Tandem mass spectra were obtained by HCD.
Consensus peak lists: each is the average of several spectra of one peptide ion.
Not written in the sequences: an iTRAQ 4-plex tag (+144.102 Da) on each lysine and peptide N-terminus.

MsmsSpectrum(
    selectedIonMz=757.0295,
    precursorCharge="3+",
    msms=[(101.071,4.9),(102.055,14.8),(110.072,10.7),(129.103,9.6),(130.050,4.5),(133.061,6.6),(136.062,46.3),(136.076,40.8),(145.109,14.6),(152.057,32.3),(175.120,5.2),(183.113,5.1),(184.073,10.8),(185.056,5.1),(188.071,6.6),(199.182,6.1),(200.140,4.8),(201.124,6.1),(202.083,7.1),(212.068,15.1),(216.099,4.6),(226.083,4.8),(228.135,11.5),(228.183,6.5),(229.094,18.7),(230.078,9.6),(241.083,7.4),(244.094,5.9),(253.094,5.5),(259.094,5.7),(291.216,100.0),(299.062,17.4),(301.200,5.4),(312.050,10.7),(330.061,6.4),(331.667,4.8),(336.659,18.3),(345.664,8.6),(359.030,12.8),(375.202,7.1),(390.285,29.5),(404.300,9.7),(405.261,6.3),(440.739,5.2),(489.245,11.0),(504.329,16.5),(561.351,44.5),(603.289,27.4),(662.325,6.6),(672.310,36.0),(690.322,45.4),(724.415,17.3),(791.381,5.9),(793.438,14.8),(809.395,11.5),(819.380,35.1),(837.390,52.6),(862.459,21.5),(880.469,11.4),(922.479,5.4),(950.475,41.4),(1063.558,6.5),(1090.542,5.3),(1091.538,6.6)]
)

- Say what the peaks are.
  y1 +K at 291.216, y2 +V at 390.285, y3 +N at 504.329, y4 +G at 561.351, y5 +Y at 724.415, b2 +TE at 375.202, b3 +N at 489.245, b4 +N at 603.289, b5 +S at 690.322, b6 +F at 837.390, b7 +L at 950.475, b8 +L at 1063.558, y6-H3PO4 at 793.438, y7-H3PO4 at 880.469, y7-H3PO4(2+) at 440.739, b5-H2O at 672.310, b6-H2O at 819.380, a5 at 662.325, a6 at 809.395, a7 at 922.479, internal NS-H2O at 184.073, internal LN-CO at 200.140, internal NS at 202.083, internal EN-CO at 216.099, internal EN-H2O at 226.083, internal LN at 228.135, internal NN at 229.094, internal EN at 244.094, Imm-E at 102.055, Imm-Y at 136.076, intact tag at 145.109

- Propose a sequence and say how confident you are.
  TENNSFLLNNSS[Phospho]YGNVK
Match probability: 0.90
Lower-ranked matches: TENNSFLLNNS[Phospho]SYGNVK, probability 0.10
The doubt is over which residue is modified.

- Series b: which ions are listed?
  b2, b3, b4, b5, b6, b7 and b8.

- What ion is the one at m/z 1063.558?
  The ion observed at m/z 1063.558 is b8. It represents the first 8 residues (TENNSFLL), charge 1+.

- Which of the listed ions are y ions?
  y1, y2, y3, y4 and y5.